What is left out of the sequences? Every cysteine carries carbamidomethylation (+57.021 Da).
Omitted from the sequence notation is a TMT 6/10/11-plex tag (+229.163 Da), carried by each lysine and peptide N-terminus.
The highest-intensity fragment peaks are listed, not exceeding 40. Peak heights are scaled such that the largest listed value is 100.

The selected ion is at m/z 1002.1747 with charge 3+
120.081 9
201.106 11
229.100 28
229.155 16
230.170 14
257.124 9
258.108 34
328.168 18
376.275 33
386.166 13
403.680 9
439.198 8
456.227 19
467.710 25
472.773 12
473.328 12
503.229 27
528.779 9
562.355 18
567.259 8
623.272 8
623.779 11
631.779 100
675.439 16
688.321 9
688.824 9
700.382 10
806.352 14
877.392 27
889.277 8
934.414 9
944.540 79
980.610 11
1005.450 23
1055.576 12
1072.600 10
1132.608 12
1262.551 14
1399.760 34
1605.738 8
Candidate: DEM(+15.99)NAAGAQEIVMPMVQPGDLWK (prob. 99%)
Formula: C125[13C]8H212N30[15N]2O40S3; Theoretical neutral mass: 3003.4910 Da; Intensity explained: 61%; Bonds covered: 11 of 22; Observed mass: 3003.502 Da; Residues the ladder does not order: D1-A5, Q9-E10, I11-M13, P14-V16, P18-D20
Matched peaks:
mz,ion
944.54,y6+
258.11,internal QE
1399.76,y10+
376.28,y1+
229.10,internal MP
877.39,b6+
1005.45,b8+
456.23,b2-H2O+
562.36,y2+
328.17,internal VMP
675.44,y3+
806.35,b5+
230.17,whole tag
1262.55,b10+
386.17,internal GAQE
472.77,y6++
1055.58,y7-NH3+
201.11,internal MP-CO
700.38,y10++
1072.60,y7+
257.12,internal NAA
934.41,b7+
1605.74,b13+

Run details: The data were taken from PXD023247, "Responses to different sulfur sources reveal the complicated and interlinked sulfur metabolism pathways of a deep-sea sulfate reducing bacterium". The sample material stems from Oceanidesulfovibrio marinus. Experimental condition: run type: fraction series; strain: CS1; material: cells. Cleavage enzyme: trypsin. How were the spectra acquired? On Q Exactive Plus, using HCD.